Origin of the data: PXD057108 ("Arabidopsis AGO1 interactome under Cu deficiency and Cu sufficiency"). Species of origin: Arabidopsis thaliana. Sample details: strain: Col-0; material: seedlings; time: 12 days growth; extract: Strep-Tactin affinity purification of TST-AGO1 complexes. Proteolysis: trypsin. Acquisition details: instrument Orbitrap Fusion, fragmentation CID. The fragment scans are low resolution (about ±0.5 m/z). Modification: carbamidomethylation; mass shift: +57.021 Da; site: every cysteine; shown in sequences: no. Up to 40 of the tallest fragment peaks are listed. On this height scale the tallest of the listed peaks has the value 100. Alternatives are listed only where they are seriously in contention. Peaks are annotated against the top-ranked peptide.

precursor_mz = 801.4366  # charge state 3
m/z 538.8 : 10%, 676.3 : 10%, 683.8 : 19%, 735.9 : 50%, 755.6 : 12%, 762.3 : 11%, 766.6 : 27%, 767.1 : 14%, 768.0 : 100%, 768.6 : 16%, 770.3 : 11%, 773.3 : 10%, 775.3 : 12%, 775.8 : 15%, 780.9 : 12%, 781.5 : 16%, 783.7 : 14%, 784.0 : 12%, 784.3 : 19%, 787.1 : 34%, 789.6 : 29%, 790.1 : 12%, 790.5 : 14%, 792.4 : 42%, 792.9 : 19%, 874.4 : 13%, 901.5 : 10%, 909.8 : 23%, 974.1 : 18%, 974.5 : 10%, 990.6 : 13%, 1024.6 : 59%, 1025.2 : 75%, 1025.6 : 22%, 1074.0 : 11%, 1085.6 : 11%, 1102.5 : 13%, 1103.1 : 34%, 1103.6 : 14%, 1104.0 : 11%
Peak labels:
901.5: y7
1085.6: y9
792.4: y13++
874.4: y14++
909.8: y15++
974.1: y16++
1024.6: y17++
1074.0: y18++
1103.1: y19++
735.9: y19+++
768.0: y20+++
Top hit: TPGVTEAYQKIEALEQQIKQK (highly likely)
Formula: C106H176N28O35 | Calculated mass: 2401.2853 Da | Mass error: +1.1 ppm | Share of listed intensity explained: 42% | Bond coverage: 10 of 20 | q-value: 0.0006 | Neutral mass: 2401.288 Da | Order not fixed by the main ion series: Q9-E12, A13-L14, E15-K21